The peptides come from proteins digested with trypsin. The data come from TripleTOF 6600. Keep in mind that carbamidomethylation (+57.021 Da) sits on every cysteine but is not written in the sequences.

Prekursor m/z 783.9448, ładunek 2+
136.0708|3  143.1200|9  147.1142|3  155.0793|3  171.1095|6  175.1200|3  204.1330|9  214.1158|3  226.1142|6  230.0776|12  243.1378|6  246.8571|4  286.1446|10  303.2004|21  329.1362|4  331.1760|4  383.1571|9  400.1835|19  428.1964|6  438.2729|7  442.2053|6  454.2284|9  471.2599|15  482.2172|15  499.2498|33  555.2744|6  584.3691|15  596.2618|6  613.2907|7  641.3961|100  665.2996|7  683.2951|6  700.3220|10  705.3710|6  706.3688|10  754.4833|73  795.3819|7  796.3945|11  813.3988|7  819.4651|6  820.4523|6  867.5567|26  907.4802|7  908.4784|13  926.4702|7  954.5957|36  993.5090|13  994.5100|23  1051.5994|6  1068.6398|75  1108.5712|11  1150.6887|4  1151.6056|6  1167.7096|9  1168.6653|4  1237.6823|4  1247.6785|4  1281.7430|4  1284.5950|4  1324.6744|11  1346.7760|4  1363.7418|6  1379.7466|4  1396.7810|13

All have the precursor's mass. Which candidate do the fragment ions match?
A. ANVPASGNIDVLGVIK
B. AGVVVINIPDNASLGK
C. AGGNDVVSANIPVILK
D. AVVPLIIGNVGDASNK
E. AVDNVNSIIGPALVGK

Best fit: E

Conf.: very strong, 99%
Assignments: 147.1142 y1; 204.1330 y2; 303.2004 y3; 584.3691 y6; 641.3961 y7; 754.4833 y8; 867.5567 y9; 954.5957 y10; 1068.6398 y11; 1167.7096 y12; 1281.7430 y13; 1396.7810 y14; 171.1095 b2; 286.1446 b3; 400.1835 b4; 499.2498 b5; 613.2907 b6; 700.3220 b7; 813.3988 b8; 1151.6056 b12; 1363.7418 b14; 1051.5994 y11-NH3; 1150.6887 y12-NH3; 1379.7466 y14-NH3; 383.1571 b4-NH3; 482.2172 b5-NH3; 596.2618 b6-NH3; 683.2951 b7-NH3; 796.3945 b8-NH3; 908.4784 b9-H2O; 1247.6785 b13-NH3; 143.1200 a2; 155.0793 int GP; 214.1158 int NV; 230.0776 int DN; 438.2729 int PALVG